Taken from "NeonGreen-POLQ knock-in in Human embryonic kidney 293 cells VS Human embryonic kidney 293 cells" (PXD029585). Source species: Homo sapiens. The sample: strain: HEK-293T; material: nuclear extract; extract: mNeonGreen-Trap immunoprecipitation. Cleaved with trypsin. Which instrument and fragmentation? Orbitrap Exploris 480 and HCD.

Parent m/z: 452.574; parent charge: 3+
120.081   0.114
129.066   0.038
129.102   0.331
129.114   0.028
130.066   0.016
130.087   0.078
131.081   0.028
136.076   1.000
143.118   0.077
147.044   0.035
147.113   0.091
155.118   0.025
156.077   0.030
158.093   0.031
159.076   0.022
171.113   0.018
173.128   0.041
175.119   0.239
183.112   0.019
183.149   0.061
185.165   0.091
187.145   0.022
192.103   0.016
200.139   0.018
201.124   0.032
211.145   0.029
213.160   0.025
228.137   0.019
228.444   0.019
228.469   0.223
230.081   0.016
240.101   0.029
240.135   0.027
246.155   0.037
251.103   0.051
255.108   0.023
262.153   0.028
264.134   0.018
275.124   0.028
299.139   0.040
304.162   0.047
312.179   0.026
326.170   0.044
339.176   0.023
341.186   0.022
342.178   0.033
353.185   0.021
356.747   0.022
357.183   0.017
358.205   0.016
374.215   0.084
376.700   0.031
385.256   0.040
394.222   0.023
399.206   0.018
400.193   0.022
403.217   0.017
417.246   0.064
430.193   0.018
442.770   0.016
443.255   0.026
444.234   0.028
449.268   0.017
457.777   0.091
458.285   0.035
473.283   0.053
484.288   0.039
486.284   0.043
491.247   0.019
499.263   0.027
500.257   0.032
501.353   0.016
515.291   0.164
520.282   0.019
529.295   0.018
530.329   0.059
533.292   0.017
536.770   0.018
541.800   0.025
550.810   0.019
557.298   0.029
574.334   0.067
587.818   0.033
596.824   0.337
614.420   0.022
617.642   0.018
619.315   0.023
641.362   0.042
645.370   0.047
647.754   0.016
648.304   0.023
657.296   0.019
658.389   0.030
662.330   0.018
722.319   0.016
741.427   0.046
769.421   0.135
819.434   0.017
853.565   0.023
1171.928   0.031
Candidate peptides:
1) YYDRLATVQAR (99%)
Mods: none
Elemental formula: C60H94N18O18
Share of listed intensity explained: 45%
From protein: Transformation/transcription domain-associated protein (TRRAP, Q9Y4A5)
Protein positions: 3615-3625
Measured neutral mass: 1354.700 Da
Order taken from the database: R4-L5
Peak assignments:
175.119  y1
246.155  y2
374.215  y3
473.283  y4
574.334  y5
645.370  y6
457.777  y8++
515.291  y9++
596.824  y10++
158.093  y1-NH3
357.183  y3-NH3
557.298  y5-NH3
741.427  y7-NH3
449.268  y8-NH3++
587.818  y10-H2O++
299.139  a2
173.128  TV-CO internal
183.112  TV-H2O internal
201.124  TV internal
129.114  Imm-R
136.076  Imm-Y